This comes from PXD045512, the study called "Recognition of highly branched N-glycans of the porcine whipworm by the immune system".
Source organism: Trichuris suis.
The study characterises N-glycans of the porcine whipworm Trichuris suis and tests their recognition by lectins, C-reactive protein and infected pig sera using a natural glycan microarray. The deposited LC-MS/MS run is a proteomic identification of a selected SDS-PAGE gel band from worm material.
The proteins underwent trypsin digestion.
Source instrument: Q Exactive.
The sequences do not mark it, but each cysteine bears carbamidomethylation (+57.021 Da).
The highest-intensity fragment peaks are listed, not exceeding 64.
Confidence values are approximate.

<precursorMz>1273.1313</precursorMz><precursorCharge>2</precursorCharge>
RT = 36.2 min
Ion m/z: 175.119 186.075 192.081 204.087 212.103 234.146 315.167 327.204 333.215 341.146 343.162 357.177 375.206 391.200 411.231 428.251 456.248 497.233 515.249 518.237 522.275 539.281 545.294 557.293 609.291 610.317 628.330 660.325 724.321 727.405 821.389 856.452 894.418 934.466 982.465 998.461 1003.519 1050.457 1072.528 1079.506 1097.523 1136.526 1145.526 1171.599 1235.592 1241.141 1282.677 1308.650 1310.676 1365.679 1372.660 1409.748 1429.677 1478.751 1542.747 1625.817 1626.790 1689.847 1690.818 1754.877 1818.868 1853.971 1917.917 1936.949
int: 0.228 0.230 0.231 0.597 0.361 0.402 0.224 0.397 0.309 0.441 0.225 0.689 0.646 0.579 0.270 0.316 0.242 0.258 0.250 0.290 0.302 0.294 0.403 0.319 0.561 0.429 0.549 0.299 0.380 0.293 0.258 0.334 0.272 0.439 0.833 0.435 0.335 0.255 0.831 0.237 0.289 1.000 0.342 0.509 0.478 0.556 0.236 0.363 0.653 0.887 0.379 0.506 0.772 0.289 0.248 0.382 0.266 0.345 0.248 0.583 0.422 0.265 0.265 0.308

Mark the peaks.
234.146 → y2
333.215 → y3
609.291 → y5
724.321 → y6
894.418 → y8
1079.506 → y10
1136.526 → y11
1235.592 → y12
1372.660 → y13
1429.677 → y14
1542.747 → y15
1689.847 → y16
1818.868 → y17
1917.917 → y18
357.177 → b4
456.248 → b5
557.293 → b6
628.330 → b7
727.405 → b8
856.452 → b9
1003.519 → b10
1310.676 → b13
1409.748 → b14
1936.949 → b20
545.294 → y5-CH4SO
660.325 → y6-CH4SO
1072.528 → y11-CH4SO
1171.599 → y12-CH4SO
1308.650 → y13-CH4SO
1365.679 → y14-CH4SO
1754.877 → y17-CH4SO
539.281 → b6-H2O
610.317 → b7-H2O
428.251 → a5
1282.677 → a13
1241.141 → precursor-CH4SO^2
343.162 → int. GADV

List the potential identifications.
LGADVTAVEFLGHVGGQGIDM[Oxidation]EVSK, probability 0.99

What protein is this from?
Dihydrolipoyl dehydrogenase (M514_06698, A0A085NHL9), residues 254 to 278 (other genes whose proteins hold it: 1).

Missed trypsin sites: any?
None were missed.

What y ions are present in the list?
y2, y3, y5, y6, y8, y10, y11, y12, y13, y14, y15, y16, y17 and y18.

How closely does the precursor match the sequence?
-1.9 ppm, based on a calculated m/z of 1273.1338.